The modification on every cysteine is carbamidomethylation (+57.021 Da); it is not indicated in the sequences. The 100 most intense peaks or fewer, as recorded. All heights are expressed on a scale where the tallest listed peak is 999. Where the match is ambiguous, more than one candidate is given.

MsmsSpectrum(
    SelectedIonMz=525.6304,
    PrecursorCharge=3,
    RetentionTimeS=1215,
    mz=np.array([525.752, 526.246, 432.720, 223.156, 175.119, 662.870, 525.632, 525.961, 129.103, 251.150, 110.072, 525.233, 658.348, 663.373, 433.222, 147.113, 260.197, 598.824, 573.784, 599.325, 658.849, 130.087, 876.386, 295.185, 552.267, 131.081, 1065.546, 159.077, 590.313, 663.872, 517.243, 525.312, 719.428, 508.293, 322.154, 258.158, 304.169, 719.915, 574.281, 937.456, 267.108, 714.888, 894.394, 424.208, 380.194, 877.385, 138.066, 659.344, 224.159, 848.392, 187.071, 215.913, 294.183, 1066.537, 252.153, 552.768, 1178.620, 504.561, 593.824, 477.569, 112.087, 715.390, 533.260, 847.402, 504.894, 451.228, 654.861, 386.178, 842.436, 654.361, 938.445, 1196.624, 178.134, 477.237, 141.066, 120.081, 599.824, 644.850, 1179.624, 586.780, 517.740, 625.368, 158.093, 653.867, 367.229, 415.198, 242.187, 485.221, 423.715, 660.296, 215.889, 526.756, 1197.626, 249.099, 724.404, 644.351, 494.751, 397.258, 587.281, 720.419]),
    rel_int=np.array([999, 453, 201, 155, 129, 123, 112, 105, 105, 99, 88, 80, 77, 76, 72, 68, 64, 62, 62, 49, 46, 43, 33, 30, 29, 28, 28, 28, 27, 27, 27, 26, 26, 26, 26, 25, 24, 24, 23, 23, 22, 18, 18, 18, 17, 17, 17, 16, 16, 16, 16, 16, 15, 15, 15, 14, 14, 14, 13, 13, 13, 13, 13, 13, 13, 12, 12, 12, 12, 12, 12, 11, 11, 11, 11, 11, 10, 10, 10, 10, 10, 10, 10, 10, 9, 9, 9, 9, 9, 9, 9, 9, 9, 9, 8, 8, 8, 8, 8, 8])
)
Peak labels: 147.113: y1 | 260.197: y2 | 842.436: y8 | 598.824: y11++ | 662.870: y12++ | 251.150: b2 | 367.229: b6++ | 508.293: b9++ | 593.824: b11++ | 658.348: b12++ | 714.888: b13++ | 129.103: y1-H2O | 130.087: y1-NH3 | 242.187: y2-H2O | 1178.620: y11-H2O | 590.313: y11-NH3++ | 653.867: y12-H2O++ | 654.361: y12-NH3++ | 223.156: a2 | 525.632: parent+++ | 110.072: H immonium | 112.087: R-NH3 immonium | 224.159: a2 iso1 | 252.153: b2 iso1 | 599.325: y11++ iso1 | 599.824: y11++ iso2 | 654.861: y12-NH3++ iso1 | 658.849: b12++ iso1 | 663.373: y12++ iso1 | 663.872: y12++ iso2 | 715.390: b13++ iso1 | 1179.624: y11-H2O iso1
Interpretation: HIKPTRPGQNGEIK (firm)
Mods: none | Molecular formula: C68H115N23O20 | Error: +0.3 ppm | Cleavages seen: 7 of 13 | Species: Ectocarpus siliculosus

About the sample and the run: Sampled organism(s): Ectocarpus siliculosus. Conditions of this sample: strain: Ec32; material: histones from isolated nuclei; extract: acid-extracted histones, SDS-PAGE gel band, protease digest. Protein digestion was performed with trypsin. The mass spectrometer used was Q Exactive HF-X, with HCD as the fragmentation method.